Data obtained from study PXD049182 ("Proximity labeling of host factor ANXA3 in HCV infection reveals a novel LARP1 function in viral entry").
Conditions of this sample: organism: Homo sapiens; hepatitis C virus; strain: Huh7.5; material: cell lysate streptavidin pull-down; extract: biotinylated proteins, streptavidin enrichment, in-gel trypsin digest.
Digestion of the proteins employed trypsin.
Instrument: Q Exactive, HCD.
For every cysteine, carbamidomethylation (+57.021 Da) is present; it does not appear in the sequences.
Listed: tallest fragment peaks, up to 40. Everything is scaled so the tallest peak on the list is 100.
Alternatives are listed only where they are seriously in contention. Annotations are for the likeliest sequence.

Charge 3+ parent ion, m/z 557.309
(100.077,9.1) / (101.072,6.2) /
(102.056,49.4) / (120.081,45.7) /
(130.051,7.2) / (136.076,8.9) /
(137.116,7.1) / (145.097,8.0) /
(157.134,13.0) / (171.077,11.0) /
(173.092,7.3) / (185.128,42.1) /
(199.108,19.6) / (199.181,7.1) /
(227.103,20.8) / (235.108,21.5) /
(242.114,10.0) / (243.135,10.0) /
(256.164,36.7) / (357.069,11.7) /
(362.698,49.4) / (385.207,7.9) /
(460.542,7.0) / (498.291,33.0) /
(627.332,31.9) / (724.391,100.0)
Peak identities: 102.056 is imm. E | 120.081 is imm. F | 145.097 is a2 | 173.092 is b2 | 185.128 is y1 | 199.108 is int EP-28 | 227.103 is int EP | 235.108 is int SF | 242.114 is b3-18 | 243.135 is int LE | 256.164 is y2 | 362.698 is y6^2 | 385.207 is y3 | 498.291 is y4 | 627.332 is y5 | 724.391 is y6
Interpretation: ATSFLLALEPELEAR[Label:13C(6)15N(4)]
Probability: 99%
Not ruled out: none found
Mods: a heavy SILAC label on R15
Formula: C69[13C]6H122N14[15N]4O24
Explained intensity: 85%
Cleavages seen: 7 of 14
Protein: Dolichyl-diphosphooligosaccharide--protein glycosyltransferase subunit 1 (RPN1, P04843)
Residues the ladder does not order: A1-T2, S3-E9